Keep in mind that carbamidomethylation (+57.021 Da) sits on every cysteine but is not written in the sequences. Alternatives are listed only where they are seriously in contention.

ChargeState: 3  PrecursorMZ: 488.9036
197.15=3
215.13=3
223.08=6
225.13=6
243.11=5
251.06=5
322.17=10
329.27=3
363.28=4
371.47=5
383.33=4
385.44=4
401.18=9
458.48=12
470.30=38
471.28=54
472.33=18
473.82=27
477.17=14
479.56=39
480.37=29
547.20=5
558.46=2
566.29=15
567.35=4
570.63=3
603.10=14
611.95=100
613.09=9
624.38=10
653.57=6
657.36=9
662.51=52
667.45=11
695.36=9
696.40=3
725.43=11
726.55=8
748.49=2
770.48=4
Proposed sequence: [+42.0106]-VTERELEDEFR - fairly high, 85%; or something unlisted - very low, 15%
PTMs: acetylation on the N-terminus
Molecular formula: C62H97N17O24
Calculated mass: 1463.6892 Da
Error: -0.2 ppm
Backbone bonds with an ion: 6 of 10
Observed mass: 1463.689 Da
Stretches of unproven order: E3-E5, D8-E9, F10-R11
Fragment ions: 215.13 a2+, 225.13 b2-H2O+, 243.11 b2+, 322.17 y2+, 329.27 b5++, 566.29 y4+, 567.35 y4+ 13C, 611.95 y9++, 657.36 b5+, 662.51 y10++, 695.36 y5+, 696.40 y5+ 13C, 770.48 b6+

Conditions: Organism of origin: Arabidopsis thaliana. Proteolytic enzyme: trypsin. Run on LTQ Orbitrap Velos. Expect fragment mass errors of up to 0.5 m/z.